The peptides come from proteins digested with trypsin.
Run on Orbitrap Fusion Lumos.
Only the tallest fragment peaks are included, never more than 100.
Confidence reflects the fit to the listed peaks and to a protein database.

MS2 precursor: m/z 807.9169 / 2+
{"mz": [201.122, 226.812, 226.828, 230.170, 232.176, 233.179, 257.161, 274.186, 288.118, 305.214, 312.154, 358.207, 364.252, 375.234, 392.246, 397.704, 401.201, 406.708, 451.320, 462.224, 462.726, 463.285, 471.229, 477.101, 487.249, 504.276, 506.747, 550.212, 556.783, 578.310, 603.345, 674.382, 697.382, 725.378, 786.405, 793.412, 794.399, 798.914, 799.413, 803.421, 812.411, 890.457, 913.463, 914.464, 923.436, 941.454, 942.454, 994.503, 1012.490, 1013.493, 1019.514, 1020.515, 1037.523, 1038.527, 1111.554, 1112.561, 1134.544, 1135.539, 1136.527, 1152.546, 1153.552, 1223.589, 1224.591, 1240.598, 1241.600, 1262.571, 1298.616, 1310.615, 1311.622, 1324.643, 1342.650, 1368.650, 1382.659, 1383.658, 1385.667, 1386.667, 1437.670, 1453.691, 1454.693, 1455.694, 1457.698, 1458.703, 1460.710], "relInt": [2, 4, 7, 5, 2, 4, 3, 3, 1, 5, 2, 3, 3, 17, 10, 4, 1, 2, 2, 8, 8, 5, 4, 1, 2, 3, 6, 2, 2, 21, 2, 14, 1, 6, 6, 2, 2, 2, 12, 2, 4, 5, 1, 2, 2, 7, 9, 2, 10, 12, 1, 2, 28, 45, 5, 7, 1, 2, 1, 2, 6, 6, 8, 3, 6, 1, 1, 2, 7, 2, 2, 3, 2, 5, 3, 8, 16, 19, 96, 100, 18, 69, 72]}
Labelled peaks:
- 1037.523: y9
- 578.310: b3
- 375.234: y3
- 674.382: y6
- 1013.493: b7 isotope
- 392.246: b1
- 1012.490: b7
- 1224.591: y11 isotope
- 941.454: b6
- 786.405: y7-NH3
- 1223.589: y11
- 725.378: b4
- 305.214: whole tag
- 463.285: b2
- 1111.554: b8
- 890.457: y8
- 812.411: b5
- 504.276: y4
- 257.161: y2-NH3
- 1240.598: b9
- 364.252: a1
- 274.186: y2
- 358.207: y3-NH3
- 794.399: b5-H2O
- 923.436: b6-H2O
- 603.345: y5
- 803.421: y7
- 1152.546: y10
- 798.914: prec-H2O^2+
- 487.249: y4-NH3
- 401.201: AVQ(+0.98)T internal
- 913.463: a6
- 697.382: a4
- 288.118: SEA internal
- 1134.544: y10-H2O
- 1019.514: y9-H2O
Possible identities:
1. (+304.21)-SADFSEAVQ(+0.98)TVR, confident, 99%
Modified residues: a TMTpro tag on the N-terminus and deamidation on Q9
Elemental formula: C63[13C]7H112N16[15N]2O25
Backbone bonds with an ion: 10 of 11
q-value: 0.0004
Protein: Major outer membrane protein (Bd0427, Q6MQN4)
Organism: Bdellovibrio bacteriovorus
Precursor neutral mass: 1613.819 Da